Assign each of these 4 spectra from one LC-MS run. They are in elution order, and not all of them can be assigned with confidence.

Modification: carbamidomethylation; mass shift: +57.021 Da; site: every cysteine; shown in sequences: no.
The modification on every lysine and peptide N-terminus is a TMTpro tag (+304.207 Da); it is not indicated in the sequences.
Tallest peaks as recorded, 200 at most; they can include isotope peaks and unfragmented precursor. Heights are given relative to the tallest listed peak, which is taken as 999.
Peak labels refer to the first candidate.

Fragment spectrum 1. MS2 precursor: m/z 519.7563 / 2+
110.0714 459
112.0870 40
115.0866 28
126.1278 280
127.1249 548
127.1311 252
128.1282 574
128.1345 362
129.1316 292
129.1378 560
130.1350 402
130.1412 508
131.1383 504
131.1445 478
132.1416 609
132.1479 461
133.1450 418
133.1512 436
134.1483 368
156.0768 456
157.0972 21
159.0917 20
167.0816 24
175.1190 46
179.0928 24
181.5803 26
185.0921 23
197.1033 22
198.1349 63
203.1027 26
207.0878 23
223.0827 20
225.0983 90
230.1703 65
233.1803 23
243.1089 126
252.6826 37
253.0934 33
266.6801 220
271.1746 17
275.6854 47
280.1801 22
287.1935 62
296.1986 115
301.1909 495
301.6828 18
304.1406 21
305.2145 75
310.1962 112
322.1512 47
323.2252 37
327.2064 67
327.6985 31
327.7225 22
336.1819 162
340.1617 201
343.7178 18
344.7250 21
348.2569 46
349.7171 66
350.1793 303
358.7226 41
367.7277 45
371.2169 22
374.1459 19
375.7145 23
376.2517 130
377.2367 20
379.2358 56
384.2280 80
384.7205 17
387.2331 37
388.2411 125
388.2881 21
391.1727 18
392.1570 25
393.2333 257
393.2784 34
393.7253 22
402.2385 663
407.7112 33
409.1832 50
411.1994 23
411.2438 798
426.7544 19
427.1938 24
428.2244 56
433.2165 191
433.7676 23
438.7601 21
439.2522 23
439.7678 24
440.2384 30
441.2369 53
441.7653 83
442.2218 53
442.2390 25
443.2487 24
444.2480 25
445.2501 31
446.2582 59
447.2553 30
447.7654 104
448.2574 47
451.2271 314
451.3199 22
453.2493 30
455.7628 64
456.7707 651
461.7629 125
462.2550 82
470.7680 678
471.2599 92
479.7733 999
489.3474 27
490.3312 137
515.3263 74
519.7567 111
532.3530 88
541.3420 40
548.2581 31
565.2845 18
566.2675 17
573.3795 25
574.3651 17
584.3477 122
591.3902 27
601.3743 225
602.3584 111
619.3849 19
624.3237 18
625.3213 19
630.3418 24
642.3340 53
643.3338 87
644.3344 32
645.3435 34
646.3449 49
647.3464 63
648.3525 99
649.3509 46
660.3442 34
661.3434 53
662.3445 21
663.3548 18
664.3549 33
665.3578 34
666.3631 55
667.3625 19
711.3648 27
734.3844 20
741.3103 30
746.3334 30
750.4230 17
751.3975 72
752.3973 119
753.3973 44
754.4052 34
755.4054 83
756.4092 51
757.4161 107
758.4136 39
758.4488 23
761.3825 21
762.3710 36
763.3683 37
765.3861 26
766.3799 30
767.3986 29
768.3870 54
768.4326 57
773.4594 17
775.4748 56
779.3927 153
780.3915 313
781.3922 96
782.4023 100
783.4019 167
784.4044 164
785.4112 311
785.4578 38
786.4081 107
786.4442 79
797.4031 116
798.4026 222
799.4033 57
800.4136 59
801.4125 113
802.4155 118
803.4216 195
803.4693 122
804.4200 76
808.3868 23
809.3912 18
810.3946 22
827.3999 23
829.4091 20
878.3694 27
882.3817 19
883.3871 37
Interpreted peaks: no ion series assigned
Sequences that fit: unassigned

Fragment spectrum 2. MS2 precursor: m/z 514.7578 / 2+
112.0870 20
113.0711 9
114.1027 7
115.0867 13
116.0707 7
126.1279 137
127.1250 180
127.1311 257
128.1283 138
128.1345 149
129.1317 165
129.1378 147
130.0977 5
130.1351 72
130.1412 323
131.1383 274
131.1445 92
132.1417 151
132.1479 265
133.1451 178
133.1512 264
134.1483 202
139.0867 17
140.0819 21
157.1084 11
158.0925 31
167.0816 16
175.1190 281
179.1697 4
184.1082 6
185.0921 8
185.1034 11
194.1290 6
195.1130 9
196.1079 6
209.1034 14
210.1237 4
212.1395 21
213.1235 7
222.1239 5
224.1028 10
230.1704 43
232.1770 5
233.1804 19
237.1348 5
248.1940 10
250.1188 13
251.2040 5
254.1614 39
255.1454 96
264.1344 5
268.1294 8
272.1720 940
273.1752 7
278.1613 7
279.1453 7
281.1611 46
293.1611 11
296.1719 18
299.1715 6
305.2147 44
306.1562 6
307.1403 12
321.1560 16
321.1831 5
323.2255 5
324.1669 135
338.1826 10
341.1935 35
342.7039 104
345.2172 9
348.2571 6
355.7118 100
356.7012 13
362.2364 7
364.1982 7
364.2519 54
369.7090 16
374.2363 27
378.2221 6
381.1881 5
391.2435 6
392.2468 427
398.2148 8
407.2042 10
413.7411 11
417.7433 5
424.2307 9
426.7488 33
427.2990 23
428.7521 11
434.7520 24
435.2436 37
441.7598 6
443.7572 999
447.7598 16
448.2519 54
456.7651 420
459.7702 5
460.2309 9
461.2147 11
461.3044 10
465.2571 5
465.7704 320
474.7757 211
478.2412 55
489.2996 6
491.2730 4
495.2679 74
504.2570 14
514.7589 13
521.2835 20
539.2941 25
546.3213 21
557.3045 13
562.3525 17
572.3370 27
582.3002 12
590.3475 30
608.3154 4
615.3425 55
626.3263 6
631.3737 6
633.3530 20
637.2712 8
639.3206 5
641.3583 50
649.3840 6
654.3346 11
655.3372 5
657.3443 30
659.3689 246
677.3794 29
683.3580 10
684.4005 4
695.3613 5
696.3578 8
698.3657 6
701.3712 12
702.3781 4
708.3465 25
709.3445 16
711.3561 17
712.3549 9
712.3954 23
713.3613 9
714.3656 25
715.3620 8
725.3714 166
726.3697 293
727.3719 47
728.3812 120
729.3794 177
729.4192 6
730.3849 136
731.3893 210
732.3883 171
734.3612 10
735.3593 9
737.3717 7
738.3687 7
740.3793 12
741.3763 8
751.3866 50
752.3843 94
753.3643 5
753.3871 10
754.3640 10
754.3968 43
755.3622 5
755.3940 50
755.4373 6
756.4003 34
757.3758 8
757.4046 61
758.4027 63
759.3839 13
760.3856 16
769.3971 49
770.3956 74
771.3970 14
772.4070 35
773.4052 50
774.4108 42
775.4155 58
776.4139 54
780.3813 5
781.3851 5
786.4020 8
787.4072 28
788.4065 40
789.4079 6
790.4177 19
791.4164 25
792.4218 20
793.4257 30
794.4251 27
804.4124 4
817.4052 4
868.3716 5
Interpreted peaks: no ion series assigned
Sequences that fit: unidentified

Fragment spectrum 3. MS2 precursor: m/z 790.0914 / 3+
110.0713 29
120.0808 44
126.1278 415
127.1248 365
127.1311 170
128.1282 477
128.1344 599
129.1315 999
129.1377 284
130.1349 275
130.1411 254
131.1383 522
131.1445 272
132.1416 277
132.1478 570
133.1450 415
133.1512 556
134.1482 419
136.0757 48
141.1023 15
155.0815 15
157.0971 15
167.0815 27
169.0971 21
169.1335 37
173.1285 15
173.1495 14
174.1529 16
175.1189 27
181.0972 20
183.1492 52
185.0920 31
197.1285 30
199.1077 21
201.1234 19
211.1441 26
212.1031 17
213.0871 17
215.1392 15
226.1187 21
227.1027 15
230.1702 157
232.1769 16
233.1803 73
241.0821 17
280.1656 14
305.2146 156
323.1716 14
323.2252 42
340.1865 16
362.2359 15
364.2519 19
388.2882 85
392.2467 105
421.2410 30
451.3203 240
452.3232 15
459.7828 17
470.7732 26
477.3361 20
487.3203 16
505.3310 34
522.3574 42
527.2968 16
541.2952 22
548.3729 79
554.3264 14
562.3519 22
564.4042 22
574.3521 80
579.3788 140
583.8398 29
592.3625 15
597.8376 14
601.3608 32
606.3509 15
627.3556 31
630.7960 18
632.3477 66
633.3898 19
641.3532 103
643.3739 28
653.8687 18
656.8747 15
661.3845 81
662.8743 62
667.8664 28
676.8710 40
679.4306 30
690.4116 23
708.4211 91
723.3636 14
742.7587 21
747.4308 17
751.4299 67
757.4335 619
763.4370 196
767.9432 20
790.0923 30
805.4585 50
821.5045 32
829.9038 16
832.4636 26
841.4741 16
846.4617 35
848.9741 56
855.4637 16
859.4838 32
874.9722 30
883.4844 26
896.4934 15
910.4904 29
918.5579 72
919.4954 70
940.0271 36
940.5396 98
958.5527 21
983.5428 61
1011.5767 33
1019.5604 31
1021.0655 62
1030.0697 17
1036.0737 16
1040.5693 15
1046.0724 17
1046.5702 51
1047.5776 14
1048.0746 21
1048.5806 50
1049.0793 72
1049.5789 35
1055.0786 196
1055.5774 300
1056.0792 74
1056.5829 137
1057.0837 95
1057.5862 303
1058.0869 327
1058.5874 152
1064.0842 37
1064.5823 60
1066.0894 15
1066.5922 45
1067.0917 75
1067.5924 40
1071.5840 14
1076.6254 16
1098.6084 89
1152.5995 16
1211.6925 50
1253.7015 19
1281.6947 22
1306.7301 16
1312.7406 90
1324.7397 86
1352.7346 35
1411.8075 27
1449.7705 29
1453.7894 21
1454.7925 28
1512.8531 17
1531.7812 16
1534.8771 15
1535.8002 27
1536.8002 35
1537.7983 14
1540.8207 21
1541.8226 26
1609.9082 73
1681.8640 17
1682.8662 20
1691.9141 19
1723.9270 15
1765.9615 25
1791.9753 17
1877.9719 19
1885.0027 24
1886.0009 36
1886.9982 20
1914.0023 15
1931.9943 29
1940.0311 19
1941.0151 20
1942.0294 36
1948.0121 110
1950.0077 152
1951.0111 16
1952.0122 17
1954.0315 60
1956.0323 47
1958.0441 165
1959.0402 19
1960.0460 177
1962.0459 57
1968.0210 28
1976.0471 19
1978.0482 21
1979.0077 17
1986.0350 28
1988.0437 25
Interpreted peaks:
451.3203	y1
564.4042	y2
1609.9082	y11
805.4585	y11^2
848.9741	y12^2
392.2467	b1
505.3310	b2
1765.9615	y13-98
883.4844	y13-98^2
940.0271	y14-98^2
487.3203	b2-18
574.3521	b3-98
661.3845	b4-98
829.9038	b12-18^2
910.4904	b14-98^2
364.2519	a1
477.3361	a2
757.4335	precursor-98^3
790.0923	precursor^3
110.0713	Imm-H
136.0757	Imm-Y
305.2146	whole tag
126.1278	tag reporter
127.1248	tag reporter
127.1311	tag reporter
128.1282	tag reporter
128.1344	tag reporter
129.1315	tag reporter
129.1377	tag reporter
130.1349	tag reporter
130.1411	tag reporter
131.1383	tag reporter
131.1445	tag reporter
132.1416	tag reporter
132.1478	tag reporter
133.1450	tag reporter
133.1512	tag reporter
134.1482	tag reporter
452.3232	y1 13C
Sequences that fit:
#1 SLS[+79.9663]SYNYIHVGAQLK	low
#2 SLSS[+79.9663]YNYIHVGAQLK	very low
The peaks do not settle the modification site.

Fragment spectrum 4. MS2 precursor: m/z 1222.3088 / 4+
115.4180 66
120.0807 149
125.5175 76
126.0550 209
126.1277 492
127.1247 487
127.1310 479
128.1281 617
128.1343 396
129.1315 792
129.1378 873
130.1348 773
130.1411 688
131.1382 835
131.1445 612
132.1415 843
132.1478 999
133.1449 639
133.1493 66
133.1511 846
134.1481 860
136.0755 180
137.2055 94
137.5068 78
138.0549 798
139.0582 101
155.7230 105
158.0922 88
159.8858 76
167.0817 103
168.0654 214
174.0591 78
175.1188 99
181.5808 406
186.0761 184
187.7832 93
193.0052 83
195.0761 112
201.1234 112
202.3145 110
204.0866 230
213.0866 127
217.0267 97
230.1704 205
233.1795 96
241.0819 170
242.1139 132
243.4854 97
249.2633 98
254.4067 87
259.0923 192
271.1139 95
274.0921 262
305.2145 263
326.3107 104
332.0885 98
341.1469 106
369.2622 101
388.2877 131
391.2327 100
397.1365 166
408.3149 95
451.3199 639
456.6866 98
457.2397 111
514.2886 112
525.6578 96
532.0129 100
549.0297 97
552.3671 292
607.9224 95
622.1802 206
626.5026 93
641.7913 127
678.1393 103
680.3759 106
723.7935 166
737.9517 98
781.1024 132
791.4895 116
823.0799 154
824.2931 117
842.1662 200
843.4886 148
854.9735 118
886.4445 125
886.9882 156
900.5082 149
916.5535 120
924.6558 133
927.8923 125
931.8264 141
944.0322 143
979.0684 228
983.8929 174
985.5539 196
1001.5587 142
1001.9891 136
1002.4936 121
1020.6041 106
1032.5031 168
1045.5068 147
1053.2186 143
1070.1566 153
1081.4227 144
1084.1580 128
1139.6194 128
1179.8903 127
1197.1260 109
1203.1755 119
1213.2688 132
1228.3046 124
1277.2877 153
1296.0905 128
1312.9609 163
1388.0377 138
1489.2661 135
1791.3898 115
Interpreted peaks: no ion series assigned
Sequences that fit: no peptide assigned

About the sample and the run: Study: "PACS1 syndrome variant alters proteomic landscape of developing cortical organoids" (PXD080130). Sample: Homo sapiens. Conditions of this sample: material: cortical organoids. Digest: trypsin. Spectra were recorded on Orbitrap Fusion Lumos using HCD fragmentation.